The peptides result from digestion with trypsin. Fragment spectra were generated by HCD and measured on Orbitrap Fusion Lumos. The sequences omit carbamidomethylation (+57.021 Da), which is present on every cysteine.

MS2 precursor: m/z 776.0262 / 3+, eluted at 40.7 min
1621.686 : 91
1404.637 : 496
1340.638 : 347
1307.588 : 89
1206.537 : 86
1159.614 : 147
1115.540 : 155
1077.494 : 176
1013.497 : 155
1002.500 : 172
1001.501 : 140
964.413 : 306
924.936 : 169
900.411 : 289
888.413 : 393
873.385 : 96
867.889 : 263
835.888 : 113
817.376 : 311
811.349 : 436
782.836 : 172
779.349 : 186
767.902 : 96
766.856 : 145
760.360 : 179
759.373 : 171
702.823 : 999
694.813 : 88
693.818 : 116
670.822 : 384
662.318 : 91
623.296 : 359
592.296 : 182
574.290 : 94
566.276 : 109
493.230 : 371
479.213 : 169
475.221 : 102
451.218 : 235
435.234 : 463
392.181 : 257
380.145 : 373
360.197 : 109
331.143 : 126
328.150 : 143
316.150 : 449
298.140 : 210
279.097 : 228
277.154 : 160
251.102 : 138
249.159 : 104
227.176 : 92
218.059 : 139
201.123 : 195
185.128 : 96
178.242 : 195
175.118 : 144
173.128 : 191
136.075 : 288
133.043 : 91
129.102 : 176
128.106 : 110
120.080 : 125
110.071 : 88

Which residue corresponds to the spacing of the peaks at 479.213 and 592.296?
Gap of 113.083 observed, consistent with residue mass 113.084 for leucine or isoleucine (L/I).

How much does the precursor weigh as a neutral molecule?
Computed: 2325.057 Da. Method: (m/z − 1.00728) × 3.

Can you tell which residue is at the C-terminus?
That is arginine (R).

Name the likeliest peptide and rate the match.
- VTDYLIGCPTEIM(ox)GHGMPYR [0.99]

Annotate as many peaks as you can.
702.823 (y12++), 1404.637 (y12), 435.234 (y3), 316.150 (b3), 811.349 (y14++), 670.822 (y12-CH4SO++), 380.145 (int(TDY)), 493.230 (int(TDYL)), 623.296 (y5), 1340.638 (y12-CH4SO), 817.376 (y7), 964.413 (y8), 900.411 (y8-CH4SO), 136.075 (imm(Y)), 867.889 (y15++), 392.181 (int(DYL)), 451.218 (a4), 279.097 (int(DY)), 298.140 (b3-H2O), 201.123 (b2), 173.128 (a2), 779.349 (y14-CH4SO++), 592.296 (b5), 760.360 (y6), 1077.494 (y9), 782.836 (y13++), 479.213 (b4), 277.154 (int(YL)), 1013.497 (y9-CH4SO), 175.118 (y1), 328.150 (int(PTE)), 218.059 (int(GC)), 251.102 (int(DY-CO)), 331.143 (int(IGC)), 693.818 (y12-H2O++), 835.888 (y15-CH4SO++), 566.276 (y4), 249.159 (int(YL-CO)), 574.290 (b5-H2O), 227.176 (int(LI)), 133.043 (imm(C(cam))), 1621.686 (y14), 1307.588 (y11), 110.071 (imm(H)), 1206.537 (y10)

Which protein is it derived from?
Clostripain-related protein (PI172_0244, A0AAD1F6E7), residues 244 to 263 (shared; other genes: 13).